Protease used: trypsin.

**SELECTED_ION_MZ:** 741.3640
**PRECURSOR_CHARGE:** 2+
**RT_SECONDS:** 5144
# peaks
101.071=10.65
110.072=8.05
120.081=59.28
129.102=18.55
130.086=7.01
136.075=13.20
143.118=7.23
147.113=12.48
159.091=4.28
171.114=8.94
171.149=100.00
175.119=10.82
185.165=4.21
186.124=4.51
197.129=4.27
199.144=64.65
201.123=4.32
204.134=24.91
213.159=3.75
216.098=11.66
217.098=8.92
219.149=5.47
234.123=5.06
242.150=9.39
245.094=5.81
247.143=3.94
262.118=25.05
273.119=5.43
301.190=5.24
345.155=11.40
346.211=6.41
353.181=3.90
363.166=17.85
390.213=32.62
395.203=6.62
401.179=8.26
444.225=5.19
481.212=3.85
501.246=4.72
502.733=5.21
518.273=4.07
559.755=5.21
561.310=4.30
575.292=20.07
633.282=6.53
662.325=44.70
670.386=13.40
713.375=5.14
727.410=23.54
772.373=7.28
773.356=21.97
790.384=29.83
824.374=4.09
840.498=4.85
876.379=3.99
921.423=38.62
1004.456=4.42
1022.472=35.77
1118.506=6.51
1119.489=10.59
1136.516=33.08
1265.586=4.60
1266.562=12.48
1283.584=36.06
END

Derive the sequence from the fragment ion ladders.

The precursor at m/z 741.3640, charge 2+, has a neutral mass of 1480.713 Da.

Starting from water plus a proton (19.018), the y series reads from the C-terminus:
y1 147.113: +128.095 = K
y2 204.134: +57.021 = G
y3 390.213: +186.079 = W
y4 518.273: +128.060 = Q
y5 575.292: +57.019 = G
y6 662.325: +87.033 = S
y7 790.384: +128.059 = Q
y8 921.423: +131.039 = M
y9 1022.472: +101.049 = T
y10 1136.516: +114.044 = N
y11 1283.584: +147.068 = F
Interval from the last y ion to the full peptide (MH+): 198.14 = perhaps V + V

Take a proton (1.007) as the start and read the b series from the N-terminus:
b2 199.144: +198.137 = perhaps V + V
b3 346.211: +147.067 = F

What the steps support is <198.137>FNTMQSGQWGK; they leave the rest open.

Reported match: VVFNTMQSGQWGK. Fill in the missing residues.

VV accounts for the 198.137 gap (calc. 198.137).
Its calculated mass is 1480.713 Da, and the precursor gives 1480.713.

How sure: 99%
Assigned peaks: 171.149 (a(2)), 199.144 (b(2)), 120.081 (imm. F), 662.325 (y(6)), 921.423 (y(8)), 1283.584 (y(11)), 1022.472 (y(9)), 1136.516 (y(10)), 390.213 (y(3)), 790.384 (y(7)), 262.118 (int(FN)), 204.134 (y(2)), 773.356 (y(7)-NH3), 575.292 (y(5)), 129.102 (y(1)-H2O), 363.166 (int(FNT)), 147.113 (y(1)), 1266.562 (y(11)-NH3), 216.098 (int(NT)), 345.155 (int(FNT-H2O)), 101.071 (imm. Q), 1119.489 (y(10)-NH3), 401.179 (int(QSGQ)), 772.373 (y(7)-H2O), 130.086 (y(1)-NH3), 1118.506 (y(10)-H2O), 346.211 (b(3)), 219.149 (int(VF-CO)), 273.119 (int(QSG)), 559.755 (y(10)-H2O++), 502.733 (y(9)-H2O++), 234.123 (int(FN-CO)), 501.246 (y(4)-NH3), 186.124 (y(2)-H2O), 1004.456 (y(9)-H2O), 159.091 (imm. W), 518.273 (y(4)), 247.143 (int(VF))